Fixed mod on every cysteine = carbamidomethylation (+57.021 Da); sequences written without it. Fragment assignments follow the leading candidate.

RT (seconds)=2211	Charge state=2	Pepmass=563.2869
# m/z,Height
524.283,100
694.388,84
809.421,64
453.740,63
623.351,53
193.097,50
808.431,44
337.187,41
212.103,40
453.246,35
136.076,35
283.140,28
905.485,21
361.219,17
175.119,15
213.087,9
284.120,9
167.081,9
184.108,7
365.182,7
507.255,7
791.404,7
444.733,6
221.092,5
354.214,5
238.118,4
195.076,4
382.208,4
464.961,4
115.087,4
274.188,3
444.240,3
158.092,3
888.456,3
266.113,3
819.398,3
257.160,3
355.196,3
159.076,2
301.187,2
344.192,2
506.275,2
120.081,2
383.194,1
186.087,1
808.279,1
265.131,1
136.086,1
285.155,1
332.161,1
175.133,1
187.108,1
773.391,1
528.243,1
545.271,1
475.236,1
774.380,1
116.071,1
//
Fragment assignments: 175.12 [y1 +R]; 274.19 [y2 +V]; 361.22 [y3 +S]; 524.28 [y4 +Y]; 623.35 [y5 +V]; 694.39 [y6 +A]; 808.43 [y7 +N]; 905.49 [y8 +P]; 453.25 [y8++]; 221.09 [b2 +GY]; 158.09 [y1-NH3]; 257.16 [y2-NH3]; 344.19 [y3-NH3]; 506.28 [y4-H2O]; 507.26 [y4-NH3]; 791.40 [y7-NH3]; 888.46 [y8-NH3]; 444.24 [y8-H2O++]; 444.73 [y8-NH3++]; 193.10 [a2]; 184.11 [int PN-CO]; 186.09 [int NA]; 187.11 [int SV]; 212.10 [int PN]; 283.14 [int PNA]; 285.16 [int NAV]; 382.21 [int PNAV]; 545.27 [int PNAVY]; 136.08 [immonium Y]
Leading candidate: GYPNAVYSVR [99%]
Calculated mass: 1124.5615 Da
Precursor mass error: -2.0 ppm
Backbone bonds with an ion: 8 of 9
Source protein: Transmembrane gamma-carboxyglutamic acid protein 3 (PRRG3, Q9BZD7)
Protein's organism: Homo sapiens
Measured neutral mass: 1124.559 Da

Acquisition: Sample origin: Homo sapiens. Protease for the digest: trypsin. Acquired with HCD fragmentation.